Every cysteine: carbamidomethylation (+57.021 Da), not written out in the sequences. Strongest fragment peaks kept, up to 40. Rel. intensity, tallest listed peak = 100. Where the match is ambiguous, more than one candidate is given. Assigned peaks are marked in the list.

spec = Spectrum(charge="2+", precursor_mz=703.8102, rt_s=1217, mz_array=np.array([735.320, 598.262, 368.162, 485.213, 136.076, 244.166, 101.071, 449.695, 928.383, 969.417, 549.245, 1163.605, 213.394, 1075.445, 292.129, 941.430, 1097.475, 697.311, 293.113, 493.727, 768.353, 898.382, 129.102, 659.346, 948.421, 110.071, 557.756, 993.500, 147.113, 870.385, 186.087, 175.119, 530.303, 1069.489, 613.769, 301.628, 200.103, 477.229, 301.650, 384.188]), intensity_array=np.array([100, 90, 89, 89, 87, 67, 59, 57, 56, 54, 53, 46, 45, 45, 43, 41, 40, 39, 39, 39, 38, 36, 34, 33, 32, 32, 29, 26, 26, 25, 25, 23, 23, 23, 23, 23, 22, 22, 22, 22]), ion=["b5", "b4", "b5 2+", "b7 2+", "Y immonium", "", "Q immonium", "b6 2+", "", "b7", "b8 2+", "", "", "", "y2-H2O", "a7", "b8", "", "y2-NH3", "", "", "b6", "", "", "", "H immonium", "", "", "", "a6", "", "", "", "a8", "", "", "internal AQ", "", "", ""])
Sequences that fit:
  RYYDHYAQQY	confident, 98%
Modifications: none
Molecular formula: C65H83N17O19
Intensity explained: 57%
Bonds covered: 5 of 9
Observed mass: 1405.606 Da

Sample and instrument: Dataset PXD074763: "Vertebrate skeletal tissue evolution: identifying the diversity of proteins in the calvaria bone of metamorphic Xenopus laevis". The sample was taken from Xenopus laevis. Experimental condition: material: calvaria bone (frontoparietal); time: stage NF60 (metamorphic tadpole). Proteins were cut into peptides with trypsin. Run on Q Exactive HF-X, fragmented with HCD.